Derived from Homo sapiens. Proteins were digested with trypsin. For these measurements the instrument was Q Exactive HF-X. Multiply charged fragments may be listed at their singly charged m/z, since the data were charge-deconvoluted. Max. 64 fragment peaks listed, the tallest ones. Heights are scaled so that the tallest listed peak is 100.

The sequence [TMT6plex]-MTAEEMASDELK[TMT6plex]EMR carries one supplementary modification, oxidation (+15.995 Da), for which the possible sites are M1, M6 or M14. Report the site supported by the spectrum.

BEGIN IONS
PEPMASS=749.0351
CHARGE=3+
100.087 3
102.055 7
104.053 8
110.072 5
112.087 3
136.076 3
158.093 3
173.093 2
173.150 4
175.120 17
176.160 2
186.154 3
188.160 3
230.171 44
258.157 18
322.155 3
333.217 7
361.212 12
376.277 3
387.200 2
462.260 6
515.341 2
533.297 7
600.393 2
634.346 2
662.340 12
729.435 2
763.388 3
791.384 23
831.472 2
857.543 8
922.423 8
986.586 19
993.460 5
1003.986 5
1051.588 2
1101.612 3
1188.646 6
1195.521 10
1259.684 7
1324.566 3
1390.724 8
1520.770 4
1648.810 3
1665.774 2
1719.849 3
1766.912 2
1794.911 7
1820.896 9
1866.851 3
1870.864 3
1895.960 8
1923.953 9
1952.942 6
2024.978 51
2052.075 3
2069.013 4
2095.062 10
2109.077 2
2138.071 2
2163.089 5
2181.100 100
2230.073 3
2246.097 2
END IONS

The fragment evidence, b6 at 922.423, b9 at 1195.521 and b13 at 1923.953, agrees with M14 but not with M6. The ions b1 at 361.212, b4 at 662.340 and b5 at 791.384 fit M14 and not M1. The peptide is [TMT6plex]-MTAEEMASDELK[TMT6plex]EM[Oxidation]R, with the modification on M14.

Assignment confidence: 99%
Fragment annotation: {"y1": 175.120, "y2": 322.155, "b1": 361.212, "b2": 462.260, "b3": 533.297, "b4": 662.340, "b5": 791.384, "b6": 922.423, "b7": 993.460, "b9": 1195.521, "b10": 1324.566, "b12": 1794.911, "b13": 1923.953, "y1-NH3": 158.093, "y2-CH4SO": 258.157, "y3-CH4SO": 387.200, "y5-CH4SO": 857.543, "y6-CH4SO": 986.586, "y7-CH4SO": 1101.612, "y8-CH4SO": 1188.646, "y9-CH4SO": 1259.684, "y10-CH4SO": 1390.724, "y12-CH4SO": 1648.810, "y13-CH4SO": 1719.849, "y14-CH4SO": 1820.896, "a1": 333.217, "a4": 634.346, "a5": 763.388, "a12": 1766.912, "a13": 1895.960, "internal ELK[TMT6plex]": 600.393, "internal ELK[TMT6plex]E": 729.435, "Imm-E": 102.055, "Imm-M": 104.053, "Imm-R-NH3": 112.087, "cleaved tag": 230.171}